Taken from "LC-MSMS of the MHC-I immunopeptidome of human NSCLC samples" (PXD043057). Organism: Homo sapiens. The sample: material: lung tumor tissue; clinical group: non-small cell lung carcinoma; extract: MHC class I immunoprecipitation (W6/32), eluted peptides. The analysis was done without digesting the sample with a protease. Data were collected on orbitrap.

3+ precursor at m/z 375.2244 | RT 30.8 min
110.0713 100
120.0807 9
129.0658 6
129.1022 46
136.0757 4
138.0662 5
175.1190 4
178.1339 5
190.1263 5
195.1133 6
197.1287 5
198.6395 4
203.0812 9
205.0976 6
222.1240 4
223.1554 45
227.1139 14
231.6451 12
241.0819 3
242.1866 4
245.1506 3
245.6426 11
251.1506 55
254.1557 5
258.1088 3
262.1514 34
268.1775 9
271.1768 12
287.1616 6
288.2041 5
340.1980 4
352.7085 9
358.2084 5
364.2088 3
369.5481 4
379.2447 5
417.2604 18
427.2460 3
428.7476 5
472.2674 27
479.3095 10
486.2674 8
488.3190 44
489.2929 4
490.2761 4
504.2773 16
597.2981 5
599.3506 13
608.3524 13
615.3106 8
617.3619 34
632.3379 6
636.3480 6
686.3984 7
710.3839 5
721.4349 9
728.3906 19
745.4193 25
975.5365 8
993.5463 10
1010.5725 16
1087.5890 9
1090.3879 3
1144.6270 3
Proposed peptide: HLKQEISRL
Match probability: 0.99
Modifications: none
Molecular formula: C49H86N16O14
Theoretical neutral mass: 1122.6509 Da
Matched intensity: 56%
Backbone bonds with an ion: 5 of 8
Organism: Homo sapiens
Order taken from the database: H1-L2, I6-S7, R8-L9
Fragment matches:
110.0713  Imm-H
190.1263  b3²⁺
223.1554  a2
242.1866  int. LK
245.1506  b4-H2O²⁺
245.6426  b4-NH3²⁺
251.1506  b2
254.1557  b4²⁺
258.1088  int. QE
271.1768  y2-NH3
288.2041  y2
358.2084  y3-NH3
364.2088  y6-H2O²⁺
369.5481  precursor-NH3³⁺
379.2447  b3
428.7476  y7-NH3²⁺
486.2674  int. EISR
488.3190  y4
489.2929  b4-H2O
490.2761  b4-NH3
599.3506  y5-H2O
608.3524  a5
617.3619  y5
636.3480  b5
728.3906  y6-NH3
745.4193  y6
975.5365  b8-NH3